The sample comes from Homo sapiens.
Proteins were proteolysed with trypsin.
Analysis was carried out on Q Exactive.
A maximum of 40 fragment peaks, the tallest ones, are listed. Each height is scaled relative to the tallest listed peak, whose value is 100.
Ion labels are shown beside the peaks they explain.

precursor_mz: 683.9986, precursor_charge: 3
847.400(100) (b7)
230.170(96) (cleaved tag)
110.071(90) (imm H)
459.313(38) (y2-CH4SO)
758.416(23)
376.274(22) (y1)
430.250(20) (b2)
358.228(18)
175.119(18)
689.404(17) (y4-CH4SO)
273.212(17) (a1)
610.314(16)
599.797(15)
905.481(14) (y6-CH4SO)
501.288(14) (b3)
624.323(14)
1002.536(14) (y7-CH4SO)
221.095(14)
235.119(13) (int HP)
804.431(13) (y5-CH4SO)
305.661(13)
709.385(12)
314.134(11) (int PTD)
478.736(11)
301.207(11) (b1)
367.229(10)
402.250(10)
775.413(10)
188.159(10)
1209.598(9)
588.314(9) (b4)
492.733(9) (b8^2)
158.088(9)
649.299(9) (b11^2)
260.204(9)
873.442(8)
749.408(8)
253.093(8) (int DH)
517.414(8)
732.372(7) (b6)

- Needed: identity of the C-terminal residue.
  Lysine (K)

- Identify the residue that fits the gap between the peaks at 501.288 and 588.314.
  The distance between the peaks is 87.026, which fits the residue mass of serine (S), 87.032.

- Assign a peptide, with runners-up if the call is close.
  (+229.16)-AEASSGDHPTDTEM(+15.99)K(+229.16)
How sure: 0.99
Alternative assignments: none in contention

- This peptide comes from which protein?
  Peptidyl-prolyl cis-trans isomerase FKBP4 (FKBP4, Q02790), residues 427 to 441.

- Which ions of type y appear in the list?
  y1.

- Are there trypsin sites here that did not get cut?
  Missed sites: 0.

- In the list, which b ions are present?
  b1, b2, b3, b4, b6, b7, b8 and b11.